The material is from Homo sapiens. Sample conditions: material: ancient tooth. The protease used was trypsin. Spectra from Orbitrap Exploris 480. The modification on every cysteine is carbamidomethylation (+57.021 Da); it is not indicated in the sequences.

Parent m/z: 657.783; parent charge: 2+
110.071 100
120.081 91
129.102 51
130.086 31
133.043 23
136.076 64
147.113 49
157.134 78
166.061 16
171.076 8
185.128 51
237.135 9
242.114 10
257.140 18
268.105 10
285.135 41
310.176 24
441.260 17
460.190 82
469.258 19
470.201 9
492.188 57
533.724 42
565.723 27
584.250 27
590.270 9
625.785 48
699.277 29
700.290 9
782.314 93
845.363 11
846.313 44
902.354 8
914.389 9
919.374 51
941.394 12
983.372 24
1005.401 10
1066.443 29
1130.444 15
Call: ALFHM(ox)DNCYK - confident
Intensity explained: 93%
Precursor neutral mass: 1313.551 Da
Stretches of unproven order: A1-L2
What each peak is: 147.113 y1, 310.176 y2, 584.250 y4, 699.277 y5, 846.313 y6, 983.372 y7, 492.188 y7 2+, 1130.444 y8, 565.723 y8 2+, 185.128 b2, 469.258 b4, 845.363 b7, 1005.401 b8, 129.102 y1-H2O, 130.086 y1-NH3, 782.314 y6-CH4SO, 919.374 y7-CH4SO, 460.190 y7-CH4SO 2+, 1066.443 y8-CH4SO, 533.724 y8-CH4SO 2+, 941.394 b8-CH4SO, 157.134 a2, 441.260 a4, 625.785 prec-CH4SO 2+, 257.140 internal FH-CO, 285.135 internal FH, 110.071 H immonium, 120.081 F immonium, 133.043 C(cam) immonium, 136.076 Y immonium